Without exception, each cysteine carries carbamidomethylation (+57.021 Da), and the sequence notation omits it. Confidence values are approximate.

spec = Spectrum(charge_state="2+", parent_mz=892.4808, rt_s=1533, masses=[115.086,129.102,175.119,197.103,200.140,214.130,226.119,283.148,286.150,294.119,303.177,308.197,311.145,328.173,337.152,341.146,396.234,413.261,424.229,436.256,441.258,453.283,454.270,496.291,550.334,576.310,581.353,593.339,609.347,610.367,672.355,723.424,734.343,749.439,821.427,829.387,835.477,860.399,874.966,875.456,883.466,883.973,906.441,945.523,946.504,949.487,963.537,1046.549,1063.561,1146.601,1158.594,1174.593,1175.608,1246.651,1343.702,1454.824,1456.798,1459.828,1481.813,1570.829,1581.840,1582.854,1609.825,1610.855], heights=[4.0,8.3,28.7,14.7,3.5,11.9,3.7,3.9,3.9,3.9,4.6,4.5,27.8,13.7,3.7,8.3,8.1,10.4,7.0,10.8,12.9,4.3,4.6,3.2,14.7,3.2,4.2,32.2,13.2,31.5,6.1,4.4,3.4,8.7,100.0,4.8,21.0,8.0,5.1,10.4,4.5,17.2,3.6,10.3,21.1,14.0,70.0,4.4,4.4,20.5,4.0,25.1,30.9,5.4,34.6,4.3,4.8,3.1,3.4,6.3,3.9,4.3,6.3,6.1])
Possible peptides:
* GRNLPAPDQPQPPLQR (99%)
Precursor error: -1.0 ppm | Stretches of unproven order: G1-R2, P7-D8, P12-L14
Explained peaks: 175.12: y1 | 197.10: b2-17 | 214.13: b2 | 226.12: int(QP) | 286.15: y2-17 | 303.18: y2 | 308.20: int(PPL) | 311.15: b3-17 | 328.17: b3 | 341.15: int(PDQ) | 413.26: a4 | 424.23: b4-17 | 436.26: int(QPPL) | 441.26: b4 | 496.29: y4-17 | 581.35: a6 | 593.34: y5-17 | 609.35: b6 | 610.37: y5 | 672.36: y12^2 | 821.43: b8 | 835.48: y7 | 883.47: prec-18^2 | 883.97: prec-17^2 | 946.50: y8-17 | 949.49: b9 | 963.54: y8 | 1046.55: b10 | 1146.60: a11 | 1158.59: y10-17 | 1174.59: b11 | 1175.61: y10 | 1246.65: y11 | 1343.70: y12 | 1456.80: y13 | 1570.83: y14 | 1581.84: a15 | 1582.85: a15+i | 1609.83: b15

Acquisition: Recorded for this sample: run type: standard. Peptide fragmentation: HCD. Material: synthetic peptides.